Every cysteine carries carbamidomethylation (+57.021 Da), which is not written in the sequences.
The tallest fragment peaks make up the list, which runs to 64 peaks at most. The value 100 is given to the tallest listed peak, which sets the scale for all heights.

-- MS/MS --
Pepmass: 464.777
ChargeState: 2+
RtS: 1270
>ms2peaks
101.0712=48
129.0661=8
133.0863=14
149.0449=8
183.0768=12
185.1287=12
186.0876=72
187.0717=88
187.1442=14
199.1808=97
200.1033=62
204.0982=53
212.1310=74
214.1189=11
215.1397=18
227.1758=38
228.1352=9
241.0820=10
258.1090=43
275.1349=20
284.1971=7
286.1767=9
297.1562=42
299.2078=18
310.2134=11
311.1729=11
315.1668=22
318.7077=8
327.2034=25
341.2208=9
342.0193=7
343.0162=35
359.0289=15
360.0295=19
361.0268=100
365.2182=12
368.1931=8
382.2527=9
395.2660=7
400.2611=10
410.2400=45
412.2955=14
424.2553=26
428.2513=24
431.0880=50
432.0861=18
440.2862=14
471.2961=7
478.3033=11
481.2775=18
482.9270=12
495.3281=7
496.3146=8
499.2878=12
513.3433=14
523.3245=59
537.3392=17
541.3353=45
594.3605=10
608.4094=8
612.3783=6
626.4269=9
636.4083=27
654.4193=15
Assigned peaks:
  101.0712 immonium Q
  186.0876 y2-H2O
  187.0717 y2-NH3
  199.1808 a2
  204.0982 y2
  214.1189 int. GGV
  227.1758 b2
  228.1352 int. LGG
  258.1090 y3-NH3
  275.1349 y3
  284.1971 b3
  286.1767 int. TIA
  315.1668 int. GGVT
  327.2034 int. LGGV
  341.2208 b4
  412.2955 a5
  440.2862 b5
  513.3433 a6
  523.3245 b6-H2O
  541.3353 b6
  626.4269 a7
  636.4083 b7-H2O
  654.4193 b7
Match: LLGGVTIAQG, near certain
PTMs: none; Chemical formula: C41H73N11O13; Share of listed intensity explained: 48%; Cleavages seen: 7 of 9; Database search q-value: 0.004; Cleavage: one end was not made by the enzyme

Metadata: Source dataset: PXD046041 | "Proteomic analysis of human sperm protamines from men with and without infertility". Organism: Homo sapiens. The sample: material: sperm; extract: acid-extracted protamines, gel bands of protamine 1 and 2. Digestion enzyme: trypsin. Data acquired on Orbitrap Fusion Lumos.